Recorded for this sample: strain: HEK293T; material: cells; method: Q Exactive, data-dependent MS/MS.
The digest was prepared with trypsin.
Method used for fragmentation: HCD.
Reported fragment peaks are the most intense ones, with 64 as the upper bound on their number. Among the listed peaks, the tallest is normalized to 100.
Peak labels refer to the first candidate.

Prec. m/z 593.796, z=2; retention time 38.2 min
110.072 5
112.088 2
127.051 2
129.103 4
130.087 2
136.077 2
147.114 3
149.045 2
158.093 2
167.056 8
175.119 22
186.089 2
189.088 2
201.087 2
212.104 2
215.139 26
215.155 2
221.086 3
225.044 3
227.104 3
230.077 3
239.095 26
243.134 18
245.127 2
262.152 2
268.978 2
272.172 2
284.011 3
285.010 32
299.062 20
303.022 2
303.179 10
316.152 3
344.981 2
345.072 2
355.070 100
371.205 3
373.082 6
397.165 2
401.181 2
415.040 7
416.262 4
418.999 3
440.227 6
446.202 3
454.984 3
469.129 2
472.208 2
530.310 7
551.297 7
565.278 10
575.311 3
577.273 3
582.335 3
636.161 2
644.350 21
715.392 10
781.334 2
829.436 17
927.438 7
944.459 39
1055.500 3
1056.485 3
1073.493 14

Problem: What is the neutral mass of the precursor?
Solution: M = (m/z − 1.00728) × 2 = 1185.577 Da.

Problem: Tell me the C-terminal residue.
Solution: That is arginine (R).

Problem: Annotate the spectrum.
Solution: y8 = 944.459, a2 = 215.139, y1 = 175.119, y5 = 644.350, b2 = 243.134, y7 = 829.436, y9 = 1073.493, y6 = 715.392, y2 = 303.179, y4 = 530.310, y8-NH3 = 927.438, y3 = 416.262, y9-H2O = 1055.500, y9-NH3 = 1056.485, imm R-NH3 = 112.088, b4 = 472.208, y1-NH3 = 158.093

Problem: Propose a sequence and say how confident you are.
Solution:
#1 IEDNANNIQR: very high

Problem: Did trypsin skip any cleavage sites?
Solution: None.

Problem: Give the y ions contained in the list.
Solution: y1, y2, y3, y4, y5, y6, y7, y8 and y9.

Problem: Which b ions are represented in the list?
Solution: b2 and b4.